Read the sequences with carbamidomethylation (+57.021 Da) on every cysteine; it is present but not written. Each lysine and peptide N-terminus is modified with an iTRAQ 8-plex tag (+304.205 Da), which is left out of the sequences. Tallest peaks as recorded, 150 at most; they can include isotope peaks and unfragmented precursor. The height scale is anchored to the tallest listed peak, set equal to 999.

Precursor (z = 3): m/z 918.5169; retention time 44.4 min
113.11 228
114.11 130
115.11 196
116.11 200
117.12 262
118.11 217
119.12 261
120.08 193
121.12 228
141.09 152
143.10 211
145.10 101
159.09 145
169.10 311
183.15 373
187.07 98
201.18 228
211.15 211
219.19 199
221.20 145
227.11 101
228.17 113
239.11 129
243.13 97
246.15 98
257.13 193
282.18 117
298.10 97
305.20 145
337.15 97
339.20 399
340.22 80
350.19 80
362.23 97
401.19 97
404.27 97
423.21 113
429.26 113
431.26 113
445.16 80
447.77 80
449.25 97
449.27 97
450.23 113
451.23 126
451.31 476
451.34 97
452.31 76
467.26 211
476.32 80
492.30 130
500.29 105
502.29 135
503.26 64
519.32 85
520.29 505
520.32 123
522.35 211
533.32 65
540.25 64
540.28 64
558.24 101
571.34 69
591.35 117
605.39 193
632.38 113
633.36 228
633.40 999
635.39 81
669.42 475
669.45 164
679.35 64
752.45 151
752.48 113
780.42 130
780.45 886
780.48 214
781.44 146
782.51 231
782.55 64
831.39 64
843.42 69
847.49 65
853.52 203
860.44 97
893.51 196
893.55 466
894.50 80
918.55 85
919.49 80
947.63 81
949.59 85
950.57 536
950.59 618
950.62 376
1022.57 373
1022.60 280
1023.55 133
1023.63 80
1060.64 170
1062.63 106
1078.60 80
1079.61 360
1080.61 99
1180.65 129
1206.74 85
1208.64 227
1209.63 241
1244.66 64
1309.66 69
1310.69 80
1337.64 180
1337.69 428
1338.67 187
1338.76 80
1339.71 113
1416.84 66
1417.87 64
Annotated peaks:
tag reporter: 113.11
tag reporter: 114.11
tag reporter: 115.11
tag reporter: 116.11
tag reporter: 117.12
tag reporter: 118.11
tag reporter: 119.12
tag reporter: 121.12
internal PAI: 282.18
internal PIQ: 339.20
b1: 362.23
b2-H2O: 431.26
b2: 449.27
y1: 451.31
y1 M+1: 452.31
internal PIQQ: 467.26
a3: 492.30
b3-H2O: 502.29
b3: 520.29
y2: 522.35
a4: 605.39
b4: 633.40
y3: 669.42
b5: 780.45
y4: 782.51
b6: 893.55
y6: 950.59
b7: 1022.60
b8: 1079.61
b8 M+1: 1080.61
a9: 1180.65
y8: 1206.74
b9: 1208.64
b10: 1337.69
y10: 1416.84
Putative IDs:
* GSALFIEGEEPIQQPAIFAK	secure, 99%
Modifications: only the fixed ones
Elemental formula: C113[13C]14H201N29[15N]2O36
Theoretical neutral mass: 2752.5261 Da
Error: +1.0 ppm
Matched intensity: 47%

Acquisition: Sample from Arachis hypogaea. Sample details: run type: fraction series; material: shell; extract: high-pH reversed-phase peptide fraction; itraq channels: mixed treatment conditions. The digestion used trypsin. The peptides were measured on TripleTOF 5600.